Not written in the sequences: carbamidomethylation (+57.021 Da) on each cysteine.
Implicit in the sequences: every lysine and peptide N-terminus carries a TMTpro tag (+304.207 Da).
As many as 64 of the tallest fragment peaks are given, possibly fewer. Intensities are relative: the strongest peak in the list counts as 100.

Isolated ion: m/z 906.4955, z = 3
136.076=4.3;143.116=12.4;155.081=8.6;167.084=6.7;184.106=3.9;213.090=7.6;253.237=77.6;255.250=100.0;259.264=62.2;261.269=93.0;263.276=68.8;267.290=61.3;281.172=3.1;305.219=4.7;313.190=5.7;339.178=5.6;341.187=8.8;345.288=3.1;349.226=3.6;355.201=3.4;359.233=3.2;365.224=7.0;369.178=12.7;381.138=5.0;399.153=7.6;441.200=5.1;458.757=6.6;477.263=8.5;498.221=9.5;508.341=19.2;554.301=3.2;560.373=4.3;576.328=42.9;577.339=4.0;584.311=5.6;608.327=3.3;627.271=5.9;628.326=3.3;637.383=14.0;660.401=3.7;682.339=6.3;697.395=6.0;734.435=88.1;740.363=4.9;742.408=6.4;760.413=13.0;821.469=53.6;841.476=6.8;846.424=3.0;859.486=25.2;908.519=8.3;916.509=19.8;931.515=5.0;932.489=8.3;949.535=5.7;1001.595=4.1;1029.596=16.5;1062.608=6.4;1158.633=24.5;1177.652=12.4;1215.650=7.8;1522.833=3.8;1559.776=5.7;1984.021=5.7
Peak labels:
* 734.435 = y4
* 821.469 = y5
* 576.328 = b3
* 859.486 = b6
* 1158.633 = b9
* 916.509 = b7
* 508.341 = y2
* 1029.596 = b8
* 637.383 = y3
* 760.413 = b5
* 1177.652 = y8
* 477.263 = b2
* 932.489 = y6-NH3
* 1215.650 = b10
* 399.153 = int. EGPD
* 841.476 = b6-H2O
* 1062.608 = y7
* 742.408 = b5-H2O
* 682.339 = int. PDIDLQ
* 1984.021 = b17
* 949.535 = y6
* 441.200 = int. PDID
* 931.515 = y6-H2O
* 1001.595 = a8
* 1522.833 = b13-H2O
Shortlist:
1. GDVPSVGLEGPDIDLQSPEGK 0.90
Modifications: only the fixed ones
Formula: C106[13C]14H195N25[15N]4O41
Calculated monoisotopic mass: 2716.4416 Da
Cleavages seen: 15 of 20
Measured neutral mass: 2716.465 Da

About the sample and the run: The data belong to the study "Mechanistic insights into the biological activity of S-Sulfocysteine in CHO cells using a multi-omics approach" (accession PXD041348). The sample was taken from Cricetulus griseus. Conditions of this sample: run type: fraction series; strain: CHO-K1 GS; material: cells; extract: tryptic peptides, high pH reversed-phase fraction; fraction: fraction 2. Digestion was done with trypsin. Measured on timsTOF Pro.